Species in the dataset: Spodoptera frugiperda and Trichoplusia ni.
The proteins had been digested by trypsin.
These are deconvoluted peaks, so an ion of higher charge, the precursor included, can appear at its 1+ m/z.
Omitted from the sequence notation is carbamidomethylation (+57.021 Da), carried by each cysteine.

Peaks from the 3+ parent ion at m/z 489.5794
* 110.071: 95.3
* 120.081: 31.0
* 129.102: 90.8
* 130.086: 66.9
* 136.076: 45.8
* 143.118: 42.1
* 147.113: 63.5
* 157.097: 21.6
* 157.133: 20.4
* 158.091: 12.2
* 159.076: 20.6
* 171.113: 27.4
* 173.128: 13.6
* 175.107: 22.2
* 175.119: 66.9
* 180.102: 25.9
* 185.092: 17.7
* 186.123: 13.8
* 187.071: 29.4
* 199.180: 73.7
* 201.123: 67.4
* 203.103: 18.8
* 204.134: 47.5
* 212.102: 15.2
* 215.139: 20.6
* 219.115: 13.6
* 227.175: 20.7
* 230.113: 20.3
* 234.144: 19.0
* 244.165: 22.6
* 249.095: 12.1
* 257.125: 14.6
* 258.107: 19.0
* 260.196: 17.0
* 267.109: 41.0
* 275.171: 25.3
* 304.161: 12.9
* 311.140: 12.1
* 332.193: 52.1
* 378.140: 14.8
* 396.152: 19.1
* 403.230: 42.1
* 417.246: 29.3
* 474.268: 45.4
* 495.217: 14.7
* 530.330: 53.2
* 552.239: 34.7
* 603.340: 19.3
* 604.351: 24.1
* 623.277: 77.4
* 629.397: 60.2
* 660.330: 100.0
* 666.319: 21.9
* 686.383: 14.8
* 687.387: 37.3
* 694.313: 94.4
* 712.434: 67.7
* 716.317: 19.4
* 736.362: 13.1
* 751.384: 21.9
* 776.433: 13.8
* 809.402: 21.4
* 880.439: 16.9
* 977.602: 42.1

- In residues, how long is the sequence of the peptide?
  A total of 16 residues.

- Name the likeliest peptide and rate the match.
    HEEVGAALGEAAGAGK	0.99

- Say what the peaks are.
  [(660.33, "y8"), (110.07, "imm(H)"), (694.31, "b7"), (129.10, "y1-H2O"), (623.28, "b6"), (130.09, "y1-NH3"), (147.11, "y1"), (332.19, "y4"), (204.13, "y2"), (474.27, "y6"), (403.23, "y5"), (267.11, "b2"), (552.24, "b5"), (275.17, "y3"), (666.32, "a7"), (396.15, "b3"), (258.11, "int(GEA)"), (378.14, "b3-H2O"), (495.22, "b4"), (257.13, "int(AGAG)"), (186.12, "y2-H2O"), (249.10, "b2-H2O")]